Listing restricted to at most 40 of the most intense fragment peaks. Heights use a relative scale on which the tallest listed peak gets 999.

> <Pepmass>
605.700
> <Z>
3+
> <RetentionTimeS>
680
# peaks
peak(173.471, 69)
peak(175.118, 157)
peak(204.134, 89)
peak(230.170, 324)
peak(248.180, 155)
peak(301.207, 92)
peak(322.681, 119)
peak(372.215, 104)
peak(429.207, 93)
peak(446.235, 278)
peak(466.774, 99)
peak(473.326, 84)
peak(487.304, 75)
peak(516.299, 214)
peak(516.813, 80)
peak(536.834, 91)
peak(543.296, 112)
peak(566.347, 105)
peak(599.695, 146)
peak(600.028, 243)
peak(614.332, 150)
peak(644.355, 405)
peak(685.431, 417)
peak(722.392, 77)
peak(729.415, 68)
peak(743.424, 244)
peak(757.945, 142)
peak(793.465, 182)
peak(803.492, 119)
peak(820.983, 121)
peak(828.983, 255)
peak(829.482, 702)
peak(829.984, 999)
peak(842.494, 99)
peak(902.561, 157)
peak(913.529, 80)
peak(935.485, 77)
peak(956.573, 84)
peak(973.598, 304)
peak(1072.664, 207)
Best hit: (+229.16)-ASQQVVAVK(+229.16)PSSR, 99%
Mods: a TMT 6/10/11-plex tag on the N-terminus and a TMT 6/10/11-plex tag on K9 | Formula: C73[13C]8H141N21[15N]2O23 | Calculated mass: 1814.0780 Da | Matched intensity: 54% | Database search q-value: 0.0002 | Neutral mass: 1814.078 Da
Peaks accounted for:
- y1, 175.118
- tag ion, 230.170
- b1, 301.207
- y4-NH3, 429.207
- y4, 446.235
- y7²⁺, 487.304
- b3, 516.299
- y8²⁺, 536.834
- precursor-H2O³⁺, 599.695
- precursor-NH3³⁺, 600.028
- b4, 644.355
- b9²⁺, 685.431
- b5, 743.424
- y12²⁺, 757.945
- y5, 803.492
- b12²⁺, 820.983
- b6, 842.494
- y6, 902.561
- b7, 913.529
- y7-NH3, 956.573
- y7, 973.598
- y8, 1072.664

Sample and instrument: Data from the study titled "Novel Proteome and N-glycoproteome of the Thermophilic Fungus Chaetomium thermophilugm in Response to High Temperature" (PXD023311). Species: Thermochaetoides thermophila. Digestion was done with trypsin. Fragmentation by HCD; spectra measured on Q Exactive Plus.